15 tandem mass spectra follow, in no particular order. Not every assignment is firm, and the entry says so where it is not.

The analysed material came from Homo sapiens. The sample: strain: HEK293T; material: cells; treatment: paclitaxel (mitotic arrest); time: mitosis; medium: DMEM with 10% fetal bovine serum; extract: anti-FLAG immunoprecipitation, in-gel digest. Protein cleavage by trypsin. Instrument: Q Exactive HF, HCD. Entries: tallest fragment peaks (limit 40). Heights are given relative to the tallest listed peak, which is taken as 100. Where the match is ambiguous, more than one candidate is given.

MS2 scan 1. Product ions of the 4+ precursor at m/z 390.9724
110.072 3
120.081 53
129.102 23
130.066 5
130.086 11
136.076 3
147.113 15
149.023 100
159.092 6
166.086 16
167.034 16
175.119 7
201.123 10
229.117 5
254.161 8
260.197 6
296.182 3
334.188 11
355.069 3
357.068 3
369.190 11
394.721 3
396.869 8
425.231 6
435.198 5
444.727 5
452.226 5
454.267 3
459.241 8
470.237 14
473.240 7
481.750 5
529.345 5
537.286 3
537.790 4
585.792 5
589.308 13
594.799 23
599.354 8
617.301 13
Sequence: RRPYWEK[Carbamidomethyl]DIIK
Match confidence: 45%
Close rivals: RRPYWE[Carbamidomethyl]KDIIK (confidence 15%); [Carbamidomethyl]-RRPYWEKDIIK (confidence 5%); RRPYWEKD[Carbamidomethyl]IIK (confidence 5%)
Precursor neutral mass: 1559.860 Da
Assignments (best match): 147.113 -> y1; 260.197 -> y2; 444.727 -> b6++; 537.286 -> b7++; 594.799 -> b8++; 396.869 -> b8+++; 129.102 -> y1-H2O; 130.086 -> y1-NH3; 296.182 -> b2-NH3; 585.792 -> b8-H2O++; 136.076 -> immonium Y; 159.092 -> immonium W

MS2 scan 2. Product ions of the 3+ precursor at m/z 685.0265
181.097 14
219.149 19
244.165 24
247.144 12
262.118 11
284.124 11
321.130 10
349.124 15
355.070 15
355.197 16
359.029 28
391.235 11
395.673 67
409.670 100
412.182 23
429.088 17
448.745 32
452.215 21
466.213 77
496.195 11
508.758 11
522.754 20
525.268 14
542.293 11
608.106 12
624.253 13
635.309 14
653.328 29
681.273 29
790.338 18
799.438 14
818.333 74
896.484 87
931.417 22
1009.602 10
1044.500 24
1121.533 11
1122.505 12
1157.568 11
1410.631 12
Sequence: GN[Ammonia-loss]GHFQGHLLLPGEQIQPK
Match confidence: 70%
Precursor neutral mass: 2052.058 Da
Assignments: 244.165 -> y2; 799.438 -> y7; 896.484 -> y8; 448.745 -> y8++; 349.124 -> b4; 496.195 -> b5; 624.253 -> b6; 681.273 -> b7; 818.333 -> b8; 409.670 -> b8++; 931.417 -> b9; 466.213 -> b9++; 1044.500 -> b10; 522.754 -> b10++; 355.197 -> y3-NH3; 321.130 -> a4; 790.338 -> a8; 284.124 -> internal-PGE; 412.182 -> internal-PGEQ; 525.268 -> internal-PGEQI; 653.328 -> internal-PGEQIQ

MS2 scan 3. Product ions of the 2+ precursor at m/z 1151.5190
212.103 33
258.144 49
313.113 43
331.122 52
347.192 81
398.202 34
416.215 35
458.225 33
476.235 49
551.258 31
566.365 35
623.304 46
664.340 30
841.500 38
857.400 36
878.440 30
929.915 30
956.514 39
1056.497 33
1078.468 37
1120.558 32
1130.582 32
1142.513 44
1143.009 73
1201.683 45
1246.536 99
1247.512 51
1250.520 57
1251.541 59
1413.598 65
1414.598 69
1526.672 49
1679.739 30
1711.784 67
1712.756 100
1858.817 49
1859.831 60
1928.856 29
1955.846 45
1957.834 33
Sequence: GGESIFGQLYGDQASFFEAEK plus a sodium ion in place of a proton (+21.982 Da), site not determined
Match confidence: 90%
Precursor neutral mass: 2301.023 Da
Assignments: 347.192 -> y3; 476.235 -> y4; 623.304 -> y5; 857.400 -> y7; 1056.497 -> y9; 1250.520 -> y11; 1413.598 -> y12; 1526.672 -> y13; 1711.784 -> y15; 1858.817 -> y16; 929.915 -> y16++; 331.122 -> b4; 1246.536 -> b12; 1679.739 -> b16; 1955.846 -> b18; 258.144 -> y2-H2O; 458.225 -> y4-H2O; 313.113 -> b4-H2O; 1142.513 -> p-H2O++; 1143.009 -> p-NH3++; 1414.598 -> y12 isotope; 1859.831 -> y16 isotope

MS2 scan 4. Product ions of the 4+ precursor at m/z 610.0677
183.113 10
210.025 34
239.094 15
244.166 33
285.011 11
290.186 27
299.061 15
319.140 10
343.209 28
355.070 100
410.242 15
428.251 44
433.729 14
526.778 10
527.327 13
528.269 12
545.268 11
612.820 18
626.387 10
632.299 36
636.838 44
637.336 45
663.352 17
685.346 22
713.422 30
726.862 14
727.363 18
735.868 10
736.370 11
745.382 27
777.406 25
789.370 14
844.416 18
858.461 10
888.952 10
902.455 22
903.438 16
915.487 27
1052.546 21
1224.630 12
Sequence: ERGAYKIFVM[Oxidation]ATHGLLSSDAPR isolated at M+2
Match confidence: 90%
Theoretical neutral mass: 2434.2427 Da
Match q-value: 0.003
Precursor neutral mass: 2436.242 Da (M+2 peak)
Assignments: 343.209 -> y3; 545.268 -> y5; 632.299 -> y6; 745.382 -> y7; 858.461 -> y8; 915.487 -> y9; 1052.546 -> y10; 526.778 -> y10++; 1224.630 -> y12; 612.820 -> y12++; 735.868 -> y14++; 726.862 -> y14-H2O++; 727.363 -> y14-H2O++ isotope; 736.370 -> y14++ isotope

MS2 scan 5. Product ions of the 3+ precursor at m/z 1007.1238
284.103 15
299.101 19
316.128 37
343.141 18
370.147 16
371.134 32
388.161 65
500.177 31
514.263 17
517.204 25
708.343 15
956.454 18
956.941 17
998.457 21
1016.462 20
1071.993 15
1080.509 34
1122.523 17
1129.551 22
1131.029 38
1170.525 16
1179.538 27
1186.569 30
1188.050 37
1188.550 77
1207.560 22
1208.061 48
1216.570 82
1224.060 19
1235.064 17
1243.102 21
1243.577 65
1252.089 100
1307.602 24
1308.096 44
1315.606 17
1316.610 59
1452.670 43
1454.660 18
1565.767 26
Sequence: none found
Precursor neutral mass: 3018.350 Da

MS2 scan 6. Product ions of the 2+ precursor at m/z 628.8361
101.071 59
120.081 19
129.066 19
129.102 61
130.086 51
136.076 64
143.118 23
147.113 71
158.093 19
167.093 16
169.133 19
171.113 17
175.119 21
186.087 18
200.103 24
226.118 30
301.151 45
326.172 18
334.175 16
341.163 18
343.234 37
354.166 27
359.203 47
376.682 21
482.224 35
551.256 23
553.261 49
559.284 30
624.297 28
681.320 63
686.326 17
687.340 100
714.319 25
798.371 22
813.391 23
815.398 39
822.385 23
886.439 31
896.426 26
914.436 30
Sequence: GAIDH[Carbamidomethyl]YVTPVK
Match confidence: 35%
Close rivals: [Carbamidomethyl]-GAIDHYVTPVK (confidence 25%); GAID[Carbamidomethyl]HYVTPVK (confidence 10%)
Precursor neutral mass: 1255.658 Da
Assignments (best match): 147.113 -> y1; 343.234 -> y3; 129.066 -> b2; 551.256 -> b5; 714.319 -> b6; 813.391 -> b7; 914.436 -> b8; 129.102 -> y1-H2O; 130.086 -> y1-NH3; 896.426 -> b8-H2O; 101.071 -> a2; 686.326 -> a6; 886.439 -> a8; 136.076 -> immonium Y

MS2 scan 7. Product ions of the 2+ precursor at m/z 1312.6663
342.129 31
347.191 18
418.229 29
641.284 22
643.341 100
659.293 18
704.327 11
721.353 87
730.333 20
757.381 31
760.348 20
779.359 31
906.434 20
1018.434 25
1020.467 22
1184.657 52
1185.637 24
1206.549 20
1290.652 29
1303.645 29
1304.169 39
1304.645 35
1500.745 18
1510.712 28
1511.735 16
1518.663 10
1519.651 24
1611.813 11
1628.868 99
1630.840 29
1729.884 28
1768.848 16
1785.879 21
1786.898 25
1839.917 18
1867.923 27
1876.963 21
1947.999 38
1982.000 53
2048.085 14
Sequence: SSGTASSVAFTPLQGLEIVNPQAAEK plus a sodium ion in place of a proton (+21.982 Da), site not determined
Match confidence: 40%
Precursor neutral mass: 2623.318 Da
Assignments: 347.191 -> y3; 418.229 -> y4; 643.341 -> y6; 757.381 -> y7; 1290.652 -> y12; 1628.868 -> y15; 1729.884 -> y16; 1876.963 -> y17; 1947.999 -> y18; 1768.848 -> b18; 1867.923 -> b19; 1982.000 -> b20; 1611.813 -> y15-NH3; 659.293 -> b8-H2O; 730.333 -> b9-H2O; 1303.645 -> p-H2O++; 1304.169 -> p-NH3++

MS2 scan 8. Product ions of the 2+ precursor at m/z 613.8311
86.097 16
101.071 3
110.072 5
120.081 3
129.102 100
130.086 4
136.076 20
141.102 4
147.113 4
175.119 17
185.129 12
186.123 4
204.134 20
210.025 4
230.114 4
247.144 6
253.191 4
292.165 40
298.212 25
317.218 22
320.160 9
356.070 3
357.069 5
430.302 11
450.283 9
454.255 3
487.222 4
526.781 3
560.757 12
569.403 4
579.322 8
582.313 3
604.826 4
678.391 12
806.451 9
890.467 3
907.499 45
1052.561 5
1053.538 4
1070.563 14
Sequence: [Carbamidomethyl]-VYTQVEFKR
Match confidence: 80%
Precursor neutral mass: 1225.648 Da
Assignments: 175.119 -> y1; 450.283 -> y3; 579.322 -> y4; 678.391 -> y5; 806.451 -> y6; 907.499 -> y7; 454.255 -> y7++; 1070.563 -> y8; 320.160 -> b2; 526.781 -> b8++; 890.467 -> y7-NH3; 1053.538 -> y8-NH3; 129.102 -> a1; 292.165 -> a2; 604.826 -> p-H2O++; 230.114 -> internal-TQ; 101.071 -> immonium Q; 120.081 -> immonium F; 136.076 -> immonium Y

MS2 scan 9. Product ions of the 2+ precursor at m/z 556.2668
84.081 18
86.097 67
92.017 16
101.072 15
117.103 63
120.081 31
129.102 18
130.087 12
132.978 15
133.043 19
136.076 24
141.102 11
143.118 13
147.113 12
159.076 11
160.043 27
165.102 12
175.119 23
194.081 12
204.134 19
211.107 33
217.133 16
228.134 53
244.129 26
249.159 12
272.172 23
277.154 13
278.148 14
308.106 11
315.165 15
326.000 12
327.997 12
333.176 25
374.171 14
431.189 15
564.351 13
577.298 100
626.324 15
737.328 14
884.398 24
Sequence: VQFC[Carbamidomethyl]PFE[Carbamidomethyl]K
Match confidence: 75%
Precursor neutral mass: 1110.519 Da
Assignments: 147.113 -> y1; 333.176 -> y2; 577.298 -> y4; 737.328 -> y5; 884.398 -> y6; 228.134 -> b2; 129.102 -> y1-H2O; 130.087 -> y1-NH3; 315.165 -> y2-H2O; 211.107 -> b2-NH3; 431.189 -> internal-PFE[Carbamidomethyl]; 84.081 -> immonium K-NH3; 101.072 -> immonium Q; 120.081 -> immonium F; 133.043 -> immonium C(cam)

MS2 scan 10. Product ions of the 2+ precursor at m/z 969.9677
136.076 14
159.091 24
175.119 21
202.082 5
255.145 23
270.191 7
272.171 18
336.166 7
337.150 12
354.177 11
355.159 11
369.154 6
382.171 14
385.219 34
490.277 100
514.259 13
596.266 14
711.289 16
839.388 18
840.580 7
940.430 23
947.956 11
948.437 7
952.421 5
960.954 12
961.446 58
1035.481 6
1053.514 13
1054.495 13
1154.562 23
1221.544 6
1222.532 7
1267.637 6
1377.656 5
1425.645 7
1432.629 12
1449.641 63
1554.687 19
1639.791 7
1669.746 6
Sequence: RLDEYTQEE[Carbamidomethyl]IDAFPR
Match confidence: 65%
Close rivals: RLDEYTQE[Carbamidomethyl]EIDAFPR (confidence 5%)
Precursor neutral mass: 1937.921 Da
Assignments (best match): 175.119 -> y1; 272.171 -> y2; 490.277 -> y4; 1425.645 -> y11; 1554.687 -> y12; 1669.746 -> y13; 270.191 -> b2; 385.219 -> b3; 514.259 -> b4; 1035.481 -> b8; 1221.544 -> b9; 1449.641 -> b11; 255.145 -> y2-NH3; 1432.629 -> b11-NH3; 960.954 -> p-H2O++; 961.446 -> p-NH3++; 136.076 -> immonium Y

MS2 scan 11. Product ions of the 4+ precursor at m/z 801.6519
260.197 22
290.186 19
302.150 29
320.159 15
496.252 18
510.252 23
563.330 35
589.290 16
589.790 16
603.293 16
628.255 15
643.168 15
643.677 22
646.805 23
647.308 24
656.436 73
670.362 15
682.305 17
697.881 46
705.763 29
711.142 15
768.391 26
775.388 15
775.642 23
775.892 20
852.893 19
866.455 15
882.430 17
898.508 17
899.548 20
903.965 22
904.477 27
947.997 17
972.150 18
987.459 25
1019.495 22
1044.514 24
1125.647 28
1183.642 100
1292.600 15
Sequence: GK[Carbamidomethyl]DEAMAIGGHWSPSLDGPDPEKDPSVLIK
Match confidence: 10%
Close rivals: [Carbamidomethyl]-GKDEAMAIGGHWSPSLDGPDPEKDPSVLIK (confidence 10%); GKDEAM[Carbamidomethyl]AIGGHWSPSLDGPDPEKDPSVLIK (confidence 10%)
Precursor neutral mass: 3202.578 Da
Assignments (best match): 260.197 -> y2; 656.436 -> y6; 899.548 -> y8; 1125.647 -> y10; 563.330 -> y10++; 697.881 -> y13++; 987.459 -> b10; 682.305 -> internal-PDPEKD

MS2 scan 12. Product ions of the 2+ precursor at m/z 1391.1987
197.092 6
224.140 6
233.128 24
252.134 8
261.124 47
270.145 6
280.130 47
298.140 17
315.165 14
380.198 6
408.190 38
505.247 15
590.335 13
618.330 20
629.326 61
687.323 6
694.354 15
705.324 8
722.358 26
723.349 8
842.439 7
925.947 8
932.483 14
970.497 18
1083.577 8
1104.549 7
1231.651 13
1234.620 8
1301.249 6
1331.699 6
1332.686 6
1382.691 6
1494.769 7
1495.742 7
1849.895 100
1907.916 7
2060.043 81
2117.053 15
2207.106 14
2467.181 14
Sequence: [Carbamidomethyl]-EKPYFPIPEEYTFIQNVPLEDR
Match confidence: 30%
Close rivals: EK[Carbamidomethyl]PYFPIPEEYTFIQNVPLEDR (confidence 5%)
Precursor neutral mass: 2780.383 Da
Assignments (best match): 629.326 -> y5; 842.439 -> y7; 970.497 -> y8; 1083.577 -> y9; 1331.699 -> y11; 1494.769 -> y12; 1849.895 -> y15; 2060.043 -> y17; 2207.106 -> y18; 2467.181 -> y20; 315.165 -> b2; 722.358 -> b5; 932.483 -> b7; 298.140 -> b2-NH3; 705.324 -> b5-NH3; 694.354 -> a5; 1382.691 -> p-NH3++; 233.128 -> internal-PY-CO; 261.124 -> internal-PY; 408.190 -> internal-PYF; 505.247 -> internal-PYFP; 618.330 -> internal-PYFPI

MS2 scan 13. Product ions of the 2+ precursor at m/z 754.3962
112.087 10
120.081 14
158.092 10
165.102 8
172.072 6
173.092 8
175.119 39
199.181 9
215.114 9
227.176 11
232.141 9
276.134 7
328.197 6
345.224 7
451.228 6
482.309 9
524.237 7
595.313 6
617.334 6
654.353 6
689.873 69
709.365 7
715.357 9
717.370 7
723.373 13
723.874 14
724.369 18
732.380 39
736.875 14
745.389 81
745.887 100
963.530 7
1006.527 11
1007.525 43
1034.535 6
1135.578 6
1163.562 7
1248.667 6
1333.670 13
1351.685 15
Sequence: no reliable match
Precursor neutral mass: 1506.778 Da

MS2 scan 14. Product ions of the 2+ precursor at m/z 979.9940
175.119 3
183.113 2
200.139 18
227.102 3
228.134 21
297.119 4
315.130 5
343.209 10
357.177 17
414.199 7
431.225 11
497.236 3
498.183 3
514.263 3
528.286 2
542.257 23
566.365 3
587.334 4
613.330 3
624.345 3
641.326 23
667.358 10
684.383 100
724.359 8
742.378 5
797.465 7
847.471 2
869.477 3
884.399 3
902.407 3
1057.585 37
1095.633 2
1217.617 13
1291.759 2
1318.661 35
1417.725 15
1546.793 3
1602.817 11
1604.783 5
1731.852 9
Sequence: [Carbamidomethyl]-VAEGQVTC[Carbamidomethyl]PYLPPFPAR
Match confidence: 70%
Precursor neutral mass: 1957.973 Da
Assignments: 175.119 -> y1; 343.209 -> y3; 587.334 -> y5; 684.383 -> y6; 797.465 -> y7; 1057.585 -> y9; 1217.617 -> y10; 1318.661 -> y11; 1417.725 -> y12; 1602.817 -> y14; 1731.852 -> y15; 228.134 -> b2; 357.177 -> b3; 414.199 -> b4; 542.257 -> b5; 641.326 -> b6; 742.378 -> b7; 902.407 -> b8; 667.358 -> y6-NH3; 724.359 -> b7-H2O; 884.399 -> b8-H2O; 200.139 -> a2; 514.263 -> a5; 613.330 -> a6; 297.119 -> internal-EGQ-H2O; 315.130 -> internal-EGQ

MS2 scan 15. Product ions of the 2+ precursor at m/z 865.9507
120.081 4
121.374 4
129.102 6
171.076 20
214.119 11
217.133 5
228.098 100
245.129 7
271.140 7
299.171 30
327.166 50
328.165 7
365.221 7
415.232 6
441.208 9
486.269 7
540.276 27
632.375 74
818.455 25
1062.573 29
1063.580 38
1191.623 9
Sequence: [Formyl]-AAGVNVEPFWPGLFAK
Match confidence: 90%
Theoretical neutral mass: 1729.8828 Da
Precursor error: +2.3 ppm
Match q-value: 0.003
Precursor neutral mass: 1729.887 Da
Assignments: 365.221 -> y3; 632.375 -> y6; 818.455 -> y7; 1062.573 -> y9; 1191.623 -> y10; 171.076 -> b2; 228.098 -> b3; 327.166 -> b4; 441.208 -> b5; 540.276 -> b6; 129.102 -> y1-H2O; 299.171 -> a4; 214.119 -> internal-VN; 217.133 -> internal-PF-CO; 245.129 -> internal-PF; 271.140 -> internal-GVN; 415.232 -> internal-PGLF; 486.269 -> internal-PGLFA; 120.081 -> immonium F; 1063.580 -> y9 isotope